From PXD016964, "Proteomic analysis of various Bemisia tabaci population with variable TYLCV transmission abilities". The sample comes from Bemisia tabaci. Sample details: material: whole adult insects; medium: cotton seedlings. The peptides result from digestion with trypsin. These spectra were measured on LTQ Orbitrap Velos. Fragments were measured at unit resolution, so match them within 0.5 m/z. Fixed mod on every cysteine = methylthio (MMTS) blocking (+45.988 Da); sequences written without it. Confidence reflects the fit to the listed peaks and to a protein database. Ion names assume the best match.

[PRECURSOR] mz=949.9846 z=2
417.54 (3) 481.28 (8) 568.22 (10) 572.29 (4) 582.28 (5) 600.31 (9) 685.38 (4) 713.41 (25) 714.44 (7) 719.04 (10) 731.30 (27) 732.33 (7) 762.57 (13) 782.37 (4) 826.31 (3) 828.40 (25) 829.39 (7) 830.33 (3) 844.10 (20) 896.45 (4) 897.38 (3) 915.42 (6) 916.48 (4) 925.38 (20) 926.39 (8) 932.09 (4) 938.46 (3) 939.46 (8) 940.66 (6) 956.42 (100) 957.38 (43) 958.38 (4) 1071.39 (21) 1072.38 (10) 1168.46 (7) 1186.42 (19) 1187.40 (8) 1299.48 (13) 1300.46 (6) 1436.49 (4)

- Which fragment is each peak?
  956.42 y(8) | 957.38 y(8) isotope | 731.30 y(6) | 828.40 b(7) | 713.41 b(6) | 1071.39 y(9) | 925.38 b(8)-H2O | 844.10 y(14)^2+ | 1186.42 y(10) | 1299.48 y(11) | 762.57 y(13)^2+ | 719.04 y(12)^2+ | 1072.38 y(9) isotope | 600.31 b(5) | 1187.40 y(10) isotope | 926.39 b(8)-H2O isotope | 939.46 y(8)-NH3 | 829.39 b(7) isotope | 732.33 y(6) isotope | 714.44 b(6) isotope | 915.42 a(8) | 1300.46 y(11) isotope | 582.28 b(5)-H2O | 685.38 a(6) | 572.29 a(5) | 1436.49 y(12) | 938.46 y(8)-H2O

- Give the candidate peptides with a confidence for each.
  VLYSHLDDPKGQEIER (confidence 0.99)

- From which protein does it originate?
  Aconitate hydratase, mitochondrial (BEMITA_LOCUS12753, A0A9P0AK03), residues 75 to 90; the same sequence is also encoded elsewhere (other genes: 1).

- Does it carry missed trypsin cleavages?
  1 left uncut: after K10.

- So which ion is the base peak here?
  The identity of the m/z 956.42 peak is y(8): the last 8 residues (PKGQEIER), charge 1+.